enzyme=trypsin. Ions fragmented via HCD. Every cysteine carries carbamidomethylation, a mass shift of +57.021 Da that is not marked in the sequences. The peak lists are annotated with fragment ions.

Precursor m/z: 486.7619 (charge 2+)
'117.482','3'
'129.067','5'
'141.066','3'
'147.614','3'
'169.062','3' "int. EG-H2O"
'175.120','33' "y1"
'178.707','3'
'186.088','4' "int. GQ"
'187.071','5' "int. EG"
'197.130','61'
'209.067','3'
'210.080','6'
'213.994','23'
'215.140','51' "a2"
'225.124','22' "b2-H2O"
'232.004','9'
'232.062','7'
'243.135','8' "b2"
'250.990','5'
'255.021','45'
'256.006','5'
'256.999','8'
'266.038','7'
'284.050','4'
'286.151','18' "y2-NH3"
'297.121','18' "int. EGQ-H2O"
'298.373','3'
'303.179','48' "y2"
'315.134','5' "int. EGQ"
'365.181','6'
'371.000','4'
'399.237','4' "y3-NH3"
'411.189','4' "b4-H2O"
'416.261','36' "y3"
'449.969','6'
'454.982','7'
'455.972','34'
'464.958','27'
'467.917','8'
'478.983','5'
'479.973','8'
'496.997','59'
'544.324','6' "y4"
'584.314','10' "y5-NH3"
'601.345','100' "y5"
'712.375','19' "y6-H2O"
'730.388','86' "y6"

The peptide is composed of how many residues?
The peptide is 8 residues long.

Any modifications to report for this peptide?
None.

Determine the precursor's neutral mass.
971.509 Da. Working: subtract the proton mass 1.00728 from the m/z, then multiply by 2.

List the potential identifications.
ELEGQIQR
Posterior probability: 99%

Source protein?
Golgin subfamily A member 8A (GOLGA8A, A7E2F4), residues 150 to 157; number of other genes with the same peptide: 1.

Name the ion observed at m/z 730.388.
At m/z 730.388: y6, corresponding to the last 6 residues (EGQIQR), charge 1+.